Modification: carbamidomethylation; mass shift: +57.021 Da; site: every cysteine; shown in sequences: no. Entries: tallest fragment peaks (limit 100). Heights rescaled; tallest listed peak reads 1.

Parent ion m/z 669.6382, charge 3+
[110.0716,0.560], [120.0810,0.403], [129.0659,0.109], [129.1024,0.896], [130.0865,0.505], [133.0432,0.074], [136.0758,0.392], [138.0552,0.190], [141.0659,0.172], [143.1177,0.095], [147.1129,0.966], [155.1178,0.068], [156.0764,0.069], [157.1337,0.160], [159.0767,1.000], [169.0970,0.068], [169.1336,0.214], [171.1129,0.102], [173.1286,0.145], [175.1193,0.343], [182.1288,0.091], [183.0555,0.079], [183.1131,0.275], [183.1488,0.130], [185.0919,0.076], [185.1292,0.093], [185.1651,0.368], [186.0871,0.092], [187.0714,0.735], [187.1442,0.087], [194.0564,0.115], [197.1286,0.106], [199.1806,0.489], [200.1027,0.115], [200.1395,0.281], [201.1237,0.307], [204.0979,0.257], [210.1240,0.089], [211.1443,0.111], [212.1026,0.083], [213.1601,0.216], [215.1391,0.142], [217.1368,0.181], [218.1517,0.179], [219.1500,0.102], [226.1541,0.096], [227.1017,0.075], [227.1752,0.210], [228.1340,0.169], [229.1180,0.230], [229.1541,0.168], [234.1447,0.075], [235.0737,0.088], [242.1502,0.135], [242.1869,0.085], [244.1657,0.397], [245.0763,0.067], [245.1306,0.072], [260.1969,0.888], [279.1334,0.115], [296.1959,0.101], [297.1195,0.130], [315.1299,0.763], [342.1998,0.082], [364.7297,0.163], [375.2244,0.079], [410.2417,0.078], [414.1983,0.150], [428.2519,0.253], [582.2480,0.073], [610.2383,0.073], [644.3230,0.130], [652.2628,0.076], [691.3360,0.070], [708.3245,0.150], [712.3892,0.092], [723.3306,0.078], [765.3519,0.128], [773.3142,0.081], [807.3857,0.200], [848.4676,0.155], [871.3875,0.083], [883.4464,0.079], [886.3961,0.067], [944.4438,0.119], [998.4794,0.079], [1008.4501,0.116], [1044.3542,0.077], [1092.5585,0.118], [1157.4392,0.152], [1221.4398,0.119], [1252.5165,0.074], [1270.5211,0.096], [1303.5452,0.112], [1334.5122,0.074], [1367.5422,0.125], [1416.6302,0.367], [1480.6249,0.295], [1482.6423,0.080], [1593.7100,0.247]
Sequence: DAQVILDEDHYGM[Oxidation]EDIK, confident, 99%
Theoretical neutral mass: 2005.8939 Da
Mass error: -0.6 ppm
Explained intensity: 47%
Cleavages seen: 12 of 16
Observed mass: 2005.893 Da
Residues the ladder does not order: D1-A2, E8-D9, G12-E14
Annotated peaks: 110.0716: Imm-H, 129.1024: y1-18, 130.0865: y1-17, 136.0758: Imm-Y, 147.1129: y1, 159.0767: a2, 187.0714: b2, 242.1869: y2-18, 260.1969: y2, 297.1195: b3-18, 315.1299: b3, 342.1998: internal ILD, 375.2244: y3, 414.1983: b4, 644.3230: y6-64, 708.3245: y6, 807.3857: y7-64, 871.3875: y7, 944.4438: y8-64, 1008.4501: y8, 1252.5165: y10, 1303.5452: y11-64, 1367.5422: y11, 1416.6302: y12-64, 1480.6249: y12, 1593.7100: y13

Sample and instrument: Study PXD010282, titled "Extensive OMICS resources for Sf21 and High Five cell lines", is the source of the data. The study covers Spodoptera frugiperda and Trichoplusia ni. Conditions of this sample: strain: Sf21; material: cells; extract: tryptic peptides, high pH reversed-phase prefractionated; method: MaxQuant Andromeda peak list, HCD FTMS. Digestion enzyme: trypsin. Note that fragments of known charge are reported as if singly charged.